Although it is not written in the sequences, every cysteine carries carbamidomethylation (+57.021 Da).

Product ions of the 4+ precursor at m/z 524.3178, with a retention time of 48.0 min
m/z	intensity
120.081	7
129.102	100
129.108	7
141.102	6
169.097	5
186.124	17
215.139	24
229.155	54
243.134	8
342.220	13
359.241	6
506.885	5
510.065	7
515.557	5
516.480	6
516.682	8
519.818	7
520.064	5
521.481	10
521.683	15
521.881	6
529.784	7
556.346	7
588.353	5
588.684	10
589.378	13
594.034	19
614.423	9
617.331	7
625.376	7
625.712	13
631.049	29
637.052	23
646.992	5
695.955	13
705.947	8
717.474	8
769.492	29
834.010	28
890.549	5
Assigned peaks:
  120.08 immonium F
  129.10 y1-H2O
  169.10 b2-NH3
  186.12 b2
  359.24 y6^2+
  510.07 y16^4+
  519.82 precursor-H2O^4+
  520.06 precursor-NH3^4+
  556.35 y13^3+
  589.38 y5
  594.03 y14^3+
  614.42 y10^2+
  637.05 y15^3+
  695.96 y11^2+
  717.47 y6
  769.49 y12^2+
  834.01 y13^2+
  890.55 y14^2+
Top candidate: GKELEFYLRKIKSKRAK
ID confidence: 0.99
Other possibilities: none in contention
Modifications: none
Precursor error: -2.5 ppm
Explained intensity: 55%
Bonds covered: 9 of 16
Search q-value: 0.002
Species: Trichoplusia ni
Neutral mass: 2093.242 Da
Termini: one end was not made by the enzyme
Order taken from the database: L8-I11, S13-K17

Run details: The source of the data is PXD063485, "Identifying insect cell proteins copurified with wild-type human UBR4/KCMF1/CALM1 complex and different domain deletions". Organism: Trichoplusia ni. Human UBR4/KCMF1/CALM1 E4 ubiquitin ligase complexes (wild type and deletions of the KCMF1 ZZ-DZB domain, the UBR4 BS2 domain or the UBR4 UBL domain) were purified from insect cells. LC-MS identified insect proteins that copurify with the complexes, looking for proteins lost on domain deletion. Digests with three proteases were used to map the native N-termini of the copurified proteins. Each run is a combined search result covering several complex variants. Peptides were produced with Asp-N as the protease. Precursors were fragmented using HCD; instrument: Orbitrap Exploris 480.